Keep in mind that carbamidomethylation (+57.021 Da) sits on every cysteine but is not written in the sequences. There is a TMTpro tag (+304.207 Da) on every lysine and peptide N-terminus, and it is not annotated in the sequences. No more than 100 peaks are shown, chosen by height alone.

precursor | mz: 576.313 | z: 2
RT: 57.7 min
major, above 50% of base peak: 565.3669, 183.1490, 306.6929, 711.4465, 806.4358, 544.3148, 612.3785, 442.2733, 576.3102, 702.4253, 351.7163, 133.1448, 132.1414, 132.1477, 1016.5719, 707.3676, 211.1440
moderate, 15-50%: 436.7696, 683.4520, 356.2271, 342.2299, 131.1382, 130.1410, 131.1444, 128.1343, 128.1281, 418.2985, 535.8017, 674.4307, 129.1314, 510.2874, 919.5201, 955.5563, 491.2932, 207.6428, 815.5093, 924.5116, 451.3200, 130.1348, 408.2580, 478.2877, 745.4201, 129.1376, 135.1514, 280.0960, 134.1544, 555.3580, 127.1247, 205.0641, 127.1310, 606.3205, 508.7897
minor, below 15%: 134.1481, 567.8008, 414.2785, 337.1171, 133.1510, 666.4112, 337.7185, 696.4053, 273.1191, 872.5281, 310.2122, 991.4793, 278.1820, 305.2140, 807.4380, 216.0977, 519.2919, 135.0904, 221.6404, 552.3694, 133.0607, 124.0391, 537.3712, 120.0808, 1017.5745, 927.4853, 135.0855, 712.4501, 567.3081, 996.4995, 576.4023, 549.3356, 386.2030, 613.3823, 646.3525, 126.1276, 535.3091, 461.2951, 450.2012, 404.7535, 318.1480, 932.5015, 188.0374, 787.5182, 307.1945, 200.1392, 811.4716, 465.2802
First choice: LFHLGM(+15.99)N
Certainty: 99%
Mods: oxidation on M6
Formula: C46[13C]7H83N11[15N]2O13S
Monoisotopic mass: 1150.6130 Da
Share of listed intensity explained: 45%
Bonds covered: 6 of 6
Source protein: Sulfide:quinone oxidoreductase, mitochondrial (Sqor, Q9R112)
Location: 444-450
Residues the ladder does not order: none
Assignments: 565.3669 = b2 | 544.3148 = parent-CH4SO 2+ | 576.3102 = parent 2+ | 702.4253 = b3 | 133.1448 = reporter | 132.1414 = reporter | 132.1477 = reporter | 436.7696 = b5 2+ | 131.1382 = reporter | 130.1410 = reporter | 131.1444 = reporter | 128.1343 = reporter | 128.1281 = reporter | 418.2985 = b1 | 674.4307 = a3 | 129.1314 = reporter | 510.2874 = b6 2+ | 815.5093 = b4 | 130.1348 = reporter | 408.2580 = b4 2+ | 129.1376 = reporter | 135.1514 = reporter | 280.0960 = y2 | 134.1544 = reporter | 127.1247 = reporter | 127.1310 = reporter | 134.1481 = reporter | 567.8008 = parent-NH3 2+ | 337.1171 = y3 | 133.1510 = reporter | 273.1191 = y3-CH4SO | 872.5281 = b5 | 305.2140 = intact tag | 216.0977 = y2-CH4SO | 537.3712 = a2 | 120.0808 = immonium F | 567.3081 = parent-H2O 2+ | 386.2030 = y4-CH4SO | 126.1276 = reporter | 450.2012 = y4 | 318.1480 = internal LGM(+15.99) | 787.5182 = a4

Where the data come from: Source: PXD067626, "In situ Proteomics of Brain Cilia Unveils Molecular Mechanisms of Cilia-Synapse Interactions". The sample was sourced from Mus musculus. Conditions of this sample: extract: streptavidin-enriched biotinylated proteins; fraction: fraction 9. Digestion: trypsin. Which fragmentation method? HCD.